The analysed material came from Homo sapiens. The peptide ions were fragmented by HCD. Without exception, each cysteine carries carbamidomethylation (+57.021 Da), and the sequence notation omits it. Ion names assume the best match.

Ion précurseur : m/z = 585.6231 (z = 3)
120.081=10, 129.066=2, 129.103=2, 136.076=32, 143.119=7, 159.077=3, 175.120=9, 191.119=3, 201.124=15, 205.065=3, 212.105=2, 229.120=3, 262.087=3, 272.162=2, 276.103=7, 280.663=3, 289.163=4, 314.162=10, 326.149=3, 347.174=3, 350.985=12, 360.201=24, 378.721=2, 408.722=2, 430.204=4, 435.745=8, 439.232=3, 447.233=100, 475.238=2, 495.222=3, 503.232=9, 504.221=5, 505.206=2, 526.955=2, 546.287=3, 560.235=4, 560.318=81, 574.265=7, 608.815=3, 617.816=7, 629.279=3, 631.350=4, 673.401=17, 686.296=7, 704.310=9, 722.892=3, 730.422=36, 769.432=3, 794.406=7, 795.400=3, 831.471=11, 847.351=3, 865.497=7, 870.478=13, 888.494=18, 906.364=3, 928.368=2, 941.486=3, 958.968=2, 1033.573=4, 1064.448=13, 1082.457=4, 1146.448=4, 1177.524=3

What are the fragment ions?
175.12: y1
289.16: y2
360.20: y3
447.23: y4
560.32: y5
280.66: y5^2+
673.40: y6
730.42: y7
831.47: y8
888.49: y9
129.07: b2
276.10: b3
503.23: b6
704.31: b9
1082.46: b13
430.20: y4-NH3
870.48: y9-H2O
435.75: y9-H2O^2+
546.29: y11-NH3^2+
617.82: y13-H2O^2+
212.11: b3-CH4SO
326.15: b5-CH4SO
439.23: b6-CH4SO
629.28: b8-H2O
686.30: b9-H2O
1064.45: b13-H2O
1177.52: b14-H2O
475.24: a6
159.08: GT internal
201.12: LS internal
205.07: M[Oxidation]G internal
262.09: M[Oxidation]GG internal
272.16: TGL internal
136.08: imm. Y

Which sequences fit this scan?
1. GAM[Oxidation]GGLGSGYGTGLLSANR - firm, 99%